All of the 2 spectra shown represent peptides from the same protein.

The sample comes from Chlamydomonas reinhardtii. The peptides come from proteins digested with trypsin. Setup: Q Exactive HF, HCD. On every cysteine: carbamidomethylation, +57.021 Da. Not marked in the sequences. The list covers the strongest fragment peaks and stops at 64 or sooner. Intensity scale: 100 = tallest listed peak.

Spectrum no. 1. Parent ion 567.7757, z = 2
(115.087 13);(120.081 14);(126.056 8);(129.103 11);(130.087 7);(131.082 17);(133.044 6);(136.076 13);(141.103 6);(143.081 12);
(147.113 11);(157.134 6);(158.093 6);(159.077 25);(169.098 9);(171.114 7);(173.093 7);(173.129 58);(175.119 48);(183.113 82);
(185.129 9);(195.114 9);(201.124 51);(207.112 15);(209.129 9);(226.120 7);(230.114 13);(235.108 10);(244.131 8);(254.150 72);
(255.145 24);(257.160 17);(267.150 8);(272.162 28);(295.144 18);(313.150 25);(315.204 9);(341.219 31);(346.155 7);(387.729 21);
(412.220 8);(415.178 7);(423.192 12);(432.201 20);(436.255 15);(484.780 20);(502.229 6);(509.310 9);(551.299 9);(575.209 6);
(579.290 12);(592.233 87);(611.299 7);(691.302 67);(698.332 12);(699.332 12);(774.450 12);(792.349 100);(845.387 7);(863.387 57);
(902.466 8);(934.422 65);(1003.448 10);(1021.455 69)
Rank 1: ISAATVCCPR
Reliability: near certain
Close rivals: nothing close
Peak identities: {"y6": 792.349, "y4": 592.233, "b2-18": 183.113, "b3-18": 254.150, "y9": 1021.455, "y5": 691.302, "y8": 934.422, "a2": 173.129, "b2": 201.124, "y1": 175.119, "b3": 272.162, "internal-SA": 159.077, "y2-17": 255.145, "y3": 432.201, "internal-SA-28": 131.082, "internal-SAA": 230.114, "internal-AA-28": 115.087, "internal-AA": 143.081, "y7-18^2": 423.192, "y9-18": 1003.448, "internal-AAT": 244.131, "y3-17": 415.178, "internal-AT": 173.093, "internal-AAT-18": 226.120, "y5^2": 346.155, "y9-18^2": 502.229, "y1-17": 158.093, "y4-17": 575.209, "imm(C(cam))": 133.044}

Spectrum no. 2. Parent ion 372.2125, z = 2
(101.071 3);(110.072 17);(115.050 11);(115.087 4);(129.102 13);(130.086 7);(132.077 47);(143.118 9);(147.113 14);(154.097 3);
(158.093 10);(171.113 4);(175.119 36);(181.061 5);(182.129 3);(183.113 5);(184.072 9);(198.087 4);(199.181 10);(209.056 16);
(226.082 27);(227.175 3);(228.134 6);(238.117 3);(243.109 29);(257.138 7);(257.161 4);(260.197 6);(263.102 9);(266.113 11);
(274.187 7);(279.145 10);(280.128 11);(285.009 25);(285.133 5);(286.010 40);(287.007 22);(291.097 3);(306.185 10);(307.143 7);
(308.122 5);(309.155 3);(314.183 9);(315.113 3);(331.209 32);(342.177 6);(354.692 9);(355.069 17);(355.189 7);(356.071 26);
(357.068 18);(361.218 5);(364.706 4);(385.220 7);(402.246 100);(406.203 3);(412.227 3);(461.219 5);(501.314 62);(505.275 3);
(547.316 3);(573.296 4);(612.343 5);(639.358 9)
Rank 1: NQVAGVR
Reliability: near certain
Close rivals: nothing close
Peak identities: {"y4": 402.246, "y5": 501.314, "y1": 175.119, "y3": 331.209, "b2": 243.109, "b2-17": 226.082, "y1-17": 158.093, "internal-VA-28": 143.118, "a3": 314.183, "y4-17": 385.220, "y2": 274.187, "internal-QV": 228.134, "b3": 342.177, "y6-17": 612.343, "y2-17": 257.161, "internal-VA": 171.113, "imm(Q)": 101.071}

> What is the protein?
Flagellar radial spoke protein 6 (RSP6, Q01657).

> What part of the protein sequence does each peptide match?
ISAATVCCPR (258-267), NQVAGVR (378-384).

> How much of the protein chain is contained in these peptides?
Covered residues: 17/459 (4%).